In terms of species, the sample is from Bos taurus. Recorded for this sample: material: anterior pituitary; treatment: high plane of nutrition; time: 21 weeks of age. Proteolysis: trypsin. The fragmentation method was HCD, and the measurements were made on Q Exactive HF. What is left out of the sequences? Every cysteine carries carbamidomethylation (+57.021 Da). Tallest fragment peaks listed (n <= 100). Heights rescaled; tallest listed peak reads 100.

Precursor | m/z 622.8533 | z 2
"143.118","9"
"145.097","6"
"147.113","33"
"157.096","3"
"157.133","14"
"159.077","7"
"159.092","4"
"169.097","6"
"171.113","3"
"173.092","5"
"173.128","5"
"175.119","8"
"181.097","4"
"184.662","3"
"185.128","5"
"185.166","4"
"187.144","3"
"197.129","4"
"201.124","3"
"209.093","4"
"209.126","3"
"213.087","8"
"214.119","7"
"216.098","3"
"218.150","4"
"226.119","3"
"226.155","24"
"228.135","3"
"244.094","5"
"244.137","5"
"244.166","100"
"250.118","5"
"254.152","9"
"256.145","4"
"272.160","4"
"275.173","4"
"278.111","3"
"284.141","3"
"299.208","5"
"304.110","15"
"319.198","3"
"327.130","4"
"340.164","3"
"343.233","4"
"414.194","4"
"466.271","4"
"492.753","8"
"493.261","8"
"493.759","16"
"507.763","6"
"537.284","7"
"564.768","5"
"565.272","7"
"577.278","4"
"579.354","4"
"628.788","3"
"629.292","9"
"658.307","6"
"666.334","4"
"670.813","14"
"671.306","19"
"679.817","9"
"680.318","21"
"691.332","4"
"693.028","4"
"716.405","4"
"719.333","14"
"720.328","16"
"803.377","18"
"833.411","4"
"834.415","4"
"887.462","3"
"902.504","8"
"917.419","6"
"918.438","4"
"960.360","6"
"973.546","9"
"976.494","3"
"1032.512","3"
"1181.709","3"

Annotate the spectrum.
m/z 147.113: y1
m/z 159.077: b2
m/z 201.124: y2-NH3
m/z 218.150: y2
m/z 244.166: a3
m/z 254.152: b3-H2O
m/z 272.160: b3
m/z 319.198: y3
m/z 466.271: y4
m/z 579.354: y5
m/z 716.405: y6
m/z 902.504: y8
m/z 973.546: y9

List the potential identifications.
ASLASVHLFTAK
Confidence: 99%